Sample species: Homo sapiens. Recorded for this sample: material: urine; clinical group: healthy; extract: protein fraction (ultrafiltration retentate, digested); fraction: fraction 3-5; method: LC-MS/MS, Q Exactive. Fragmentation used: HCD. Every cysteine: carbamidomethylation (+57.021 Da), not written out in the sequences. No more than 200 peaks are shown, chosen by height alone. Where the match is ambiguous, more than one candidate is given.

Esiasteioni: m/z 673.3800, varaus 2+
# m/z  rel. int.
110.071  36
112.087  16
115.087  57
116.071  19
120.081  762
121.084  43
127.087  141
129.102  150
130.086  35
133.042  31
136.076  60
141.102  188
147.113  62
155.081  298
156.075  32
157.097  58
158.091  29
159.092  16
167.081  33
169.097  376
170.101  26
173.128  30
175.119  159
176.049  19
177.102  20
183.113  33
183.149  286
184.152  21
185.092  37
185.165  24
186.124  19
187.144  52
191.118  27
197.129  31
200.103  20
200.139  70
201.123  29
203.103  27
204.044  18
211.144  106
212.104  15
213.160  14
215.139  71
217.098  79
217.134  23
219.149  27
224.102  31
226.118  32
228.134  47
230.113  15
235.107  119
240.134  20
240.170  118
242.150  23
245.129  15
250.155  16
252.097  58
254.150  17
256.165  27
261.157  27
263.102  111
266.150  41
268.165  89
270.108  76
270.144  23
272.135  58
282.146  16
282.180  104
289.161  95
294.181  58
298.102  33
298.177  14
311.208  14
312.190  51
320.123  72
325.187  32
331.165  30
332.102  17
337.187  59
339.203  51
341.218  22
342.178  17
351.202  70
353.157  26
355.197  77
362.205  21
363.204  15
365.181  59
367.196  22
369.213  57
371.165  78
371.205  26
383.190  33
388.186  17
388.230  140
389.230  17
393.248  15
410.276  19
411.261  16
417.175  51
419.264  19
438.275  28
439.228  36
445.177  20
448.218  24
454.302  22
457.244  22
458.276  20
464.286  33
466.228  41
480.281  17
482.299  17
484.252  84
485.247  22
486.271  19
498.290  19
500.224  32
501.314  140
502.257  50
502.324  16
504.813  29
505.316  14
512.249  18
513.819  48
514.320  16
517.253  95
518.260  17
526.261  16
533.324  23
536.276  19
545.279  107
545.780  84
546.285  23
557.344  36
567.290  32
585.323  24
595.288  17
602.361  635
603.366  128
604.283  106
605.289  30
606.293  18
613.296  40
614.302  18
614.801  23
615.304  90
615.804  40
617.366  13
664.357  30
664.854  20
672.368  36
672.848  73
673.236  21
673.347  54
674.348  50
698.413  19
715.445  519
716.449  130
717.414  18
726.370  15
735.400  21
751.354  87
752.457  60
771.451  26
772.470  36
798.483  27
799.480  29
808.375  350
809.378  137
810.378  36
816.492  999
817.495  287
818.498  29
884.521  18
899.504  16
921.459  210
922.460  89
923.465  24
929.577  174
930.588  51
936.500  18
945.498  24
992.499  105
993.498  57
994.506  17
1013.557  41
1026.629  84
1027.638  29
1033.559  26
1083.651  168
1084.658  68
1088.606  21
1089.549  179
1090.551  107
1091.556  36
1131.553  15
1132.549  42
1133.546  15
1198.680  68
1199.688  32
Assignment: FDGPITITIVNR, 0.99
Modifications: none
Elemental formula: C61H100N16O18
Calculated monoisotopic mass: 1344.7402 Da
Precursor error: +3.9 ppm
Matched intensity: 51%
Bonds covered: 11 of 11
Source protein: CD44 antigen (CD44, P16070)
Protein positions: 139-150
Order taken from the database: none
Interpreted peaks:
112.087 imm R-NH3
120.081 imm F
121.084 imm F+i
127.087 int. GP-CO
155.081 int. GP
158.091 y1-NH3
175.119 y1
183.149 int. PI-CO
184.152 int. PI-CO+i
185.165 int. IV-CO
187.144 int. IT-CO
197.129 int. IT-H2O
211.144 int. PI
213.160 int. IV
215.139 int. IT
235.107 a2
263.102 b2
268.165 int. GPI
270.108 int. DGP
272.135 y2-NH3
289.161 y2
294.181 int. PIT-H2O
312.190 int. PIT
320.123 b3
369.213 int. GPIT
371.205 y3-NH3
383.190 int. DGPI
388.230 y3
389.230 y3+i
417.175 b4
501.314 y4
504.813 y9-H2O^2
505.316 y9-H2O^2+i
512.249 b5-H2O
513.819 y9^2
514.320 y9^2+i
533.324 y10-H2O^2
602.361 y5
603.366 y5+i
613.296 b6-H2O
614.302 b6-H2O+i
698.413 y6-NH3
715.445 y6
716.449 y6+i
798.483 y7-H2O
816.492 y7
817.495 y7+i
818.498 y7+2i
929.577 y8
930.588 y8+i
1026.629 y9
1027.638 y9+i
1083.651 y10
1084.658 y10+i
1198.680 y11
1199.688 y11+i